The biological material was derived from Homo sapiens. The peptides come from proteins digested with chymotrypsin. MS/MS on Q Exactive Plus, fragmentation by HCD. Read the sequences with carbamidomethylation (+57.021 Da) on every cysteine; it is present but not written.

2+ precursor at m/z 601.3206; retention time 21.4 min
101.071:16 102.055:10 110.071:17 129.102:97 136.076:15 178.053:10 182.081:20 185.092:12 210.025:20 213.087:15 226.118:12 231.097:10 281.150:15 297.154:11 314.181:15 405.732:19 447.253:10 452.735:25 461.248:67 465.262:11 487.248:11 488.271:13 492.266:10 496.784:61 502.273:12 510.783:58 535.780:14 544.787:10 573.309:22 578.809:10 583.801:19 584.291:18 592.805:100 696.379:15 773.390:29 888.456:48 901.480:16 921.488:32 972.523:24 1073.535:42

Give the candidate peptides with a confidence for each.
KGQPREPQVY (near certain, 99%)

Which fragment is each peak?
Imm-Q = 101.071, Imm-E = 102.055, Imm-Y = 136.076, y1+ = 182.081, internal QP = 226.118, y2+ = 281.150, b3-NH3+ = 297.154, b3+ = 314.181, b8-NH3++ = 452.735, b8++ = 461.248, b9-NH3++ = 502.273, b9++ = 510.783, parent-NH3++ = 592.805, b6+ = 696.379, y6-H2O+ = 773.390, y7+ = 888.456, b8+ = 921.488, y9+ = 1073.535

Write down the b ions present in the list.
b3, b6, b8 and b9.

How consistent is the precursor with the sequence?
The error is +1.3 ppm, given a calculated m/z of 601.3198.

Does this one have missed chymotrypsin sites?
No missed cleavages.